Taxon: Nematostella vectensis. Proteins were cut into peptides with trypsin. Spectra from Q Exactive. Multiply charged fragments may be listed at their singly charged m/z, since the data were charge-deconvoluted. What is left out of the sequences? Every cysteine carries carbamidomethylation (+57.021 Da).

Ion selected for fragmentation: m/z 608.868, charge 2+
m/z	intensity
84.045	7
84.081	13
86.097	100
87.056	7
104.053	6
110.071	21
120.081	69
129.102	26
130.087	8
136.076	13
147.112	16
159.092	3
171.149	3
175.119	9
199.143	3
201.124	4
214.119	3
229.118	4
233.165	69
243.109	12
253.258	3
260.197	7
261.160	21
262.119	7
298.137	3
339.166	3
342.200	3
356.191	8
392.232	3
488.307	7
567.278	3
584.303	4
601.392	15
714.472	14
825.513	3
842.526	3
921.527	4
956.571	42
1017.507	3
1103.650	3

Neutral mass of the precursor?
Computed: 1215.721 Da. Method: (m/z − 1.00728) × 2.

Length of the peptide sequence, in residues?
The peptide is 10 residues long.

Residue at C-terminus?
It is lysine (K).

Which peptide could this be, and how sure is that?
1) LFNQLLDILK (prob. 99%)

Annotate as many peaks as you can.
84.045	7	immonium Q-NH3
84.081	13	immonium K-NH3
86.097	100	immonium L/I
87.056	7	immonium N
104.053	6	unknown
110.071	21	unknown
120.081	69	immonium F
129.102	26	y1-H2O
130.087	8	y1-NH3
136.076	13	unknown
147.112	16	y1
159.092	3	unknown
171.149	3	unknown
175.119	9	unknown
199.143	3	unknown
201.124	4	int LD-CO
214.119	3	unknown
229.118	4	int LD
233.165	69	a2
243.109	12	int NQ
253.258	3	unknown
260.197	7	y2
261.160	21	b2
262.119	7	int FN
298.137	3	unknown
339.166	3	unknown
342.200	3	int LLD
356.191	8	int NQL
392.232	3	unknown
488.307	7	y4
567.278	3	unknown
584.303	4	unknown
601.392	15	y5
714.472	14	y6
825.513	3	y7-NH3
842.526	3	y7
921.527	4	unknown
956.571	42	y8
1017.507	3	unknown
1103.650	3	y9

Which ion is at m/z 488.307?
Peak at m/z 488.307, assigned y4: the last 4 residues (DILK), charge 1+.

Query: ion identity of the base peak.
At m/z 86.097: immonium L/I, corresponding to the immonium ion of leucine or isoleucine.

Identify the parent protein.
RNA helicase aquarius (NEMVEDRAFT_v1g172247, A7SMW5), residues 274 to 283.